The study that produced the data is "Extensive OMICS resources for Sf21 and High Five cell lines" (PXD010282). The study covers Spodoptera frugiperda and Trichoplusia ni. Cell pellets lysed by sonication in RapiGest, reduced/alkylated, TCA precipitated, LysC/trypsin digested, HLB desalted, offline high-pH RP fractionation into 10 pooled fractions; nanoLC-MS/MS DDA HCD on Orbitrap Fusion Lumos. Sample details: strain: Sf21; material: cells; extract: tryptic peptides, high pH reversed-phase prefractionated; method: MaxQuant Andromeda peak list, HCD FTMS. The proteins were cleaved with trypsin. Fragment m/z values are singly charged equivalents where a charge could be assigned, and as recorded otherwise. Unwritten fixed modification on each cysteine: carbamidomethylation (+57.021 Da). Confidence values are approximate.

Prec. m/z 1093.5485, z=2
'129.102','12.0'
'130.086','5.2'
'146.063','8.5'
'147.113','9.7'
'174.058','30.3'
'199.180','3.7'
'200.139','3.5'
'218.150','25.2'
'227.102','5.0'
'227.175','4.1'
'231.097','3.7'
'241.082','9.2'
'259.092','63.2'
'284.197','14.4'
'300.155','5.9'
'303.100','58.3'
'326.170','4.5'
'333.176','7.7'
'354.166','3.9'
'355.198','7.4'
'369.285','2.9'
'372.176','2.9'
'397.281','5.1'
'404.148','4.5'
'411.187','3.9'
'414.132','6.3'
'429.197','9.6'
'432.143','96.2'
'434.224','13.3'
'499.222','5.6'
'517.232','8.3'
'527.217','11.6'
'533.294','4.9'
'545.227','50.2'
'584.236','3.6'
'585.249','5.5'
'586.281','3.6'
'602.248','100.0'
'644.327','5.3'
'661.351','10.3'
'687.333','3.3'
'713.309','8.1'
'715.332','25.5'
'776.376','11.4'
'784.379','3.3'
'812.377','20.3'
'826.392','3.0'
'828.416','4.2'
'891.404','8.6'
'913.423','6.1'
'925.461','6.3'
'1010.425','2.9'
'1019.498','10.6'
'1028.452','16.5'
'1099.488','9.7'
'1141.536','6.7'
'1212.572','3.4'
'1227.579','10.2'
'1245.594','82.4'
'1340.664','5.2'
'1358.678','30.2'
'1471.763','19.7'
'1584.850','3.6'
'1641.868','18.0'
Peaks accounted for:
m/z 147.113: y(1)
m/z 218.150: y(2)
m/z 333.176: y(3)
m/z 434.224: y(4)
m/z 533.294: y(5)
m/z 661.351: y(6)
m/z 776.376: y(7)
m/z 891.404: y(8)
m/z 1019.498: y(9)
m/z 1245.594: y(11)
m/z 1358.678: y(12)
m/z 1471.763: y(13)
m/z 1584.850: y(14)
m/z 1641.868: y(15)
m/z 174.058: b(1)
m/z 303.100: b(2)
m/z 432.143: b(3)
m/z 545.227: b(4)
m/z 602.248: b(5)
m/z 715.332: b(6)
m/z 828.416: b(7)
m/z 129.102: y(1)-H2O
m/z 130.086: y(1)-NH3
m/z 200.139: y(2)-H2O
m/z 644.327: y(6)-NH3
m/z 1227.579: y(11)-H2O
m/z 1340.664: y(12)-H2O
m/z 414.132: b(3)-H2O
m/z 527.217: b(4)-H2O
m/z 584.236: b(5)-H2O
m/z 146.063: a(1)
m/z 404.148: a(3)
m/z 517.232: a(4)
m/z 687.333: a(6)
m/z 199.180: int(II-CO)
m/z 227.102: int(PE)
m/z 227.175: int(II)
m/z 231.097: int(EE-CO)
m/z 241.082: int(EE-H2O)
m/z 259.092: int(EE)
m/z 284.197: int(IGI)
m/z 300.155: int(EIG)
m/z 354.166: int(EEI-H2O)
m/z 355.198: int(PEK)
m/z 372.176: int(EEI)
m/z 397.281: int(IGII)
m/z 429.197: int(EEIG)
m/z 585.249: int(PEKDD)
m/z 713.309: int(PEKDDQ)
Match: [Acetyl]-MEEIGIILPEKDDQVTDAK - 0.99
Formula: C94H156N22O35S
Error: +0.0 ppm
Explained intensity: 90%
Cleavages seen: 17 of 18
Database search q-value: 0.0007
Measured neutral mass: 2185.082 Da
Residues the ladder does not order: P9-E10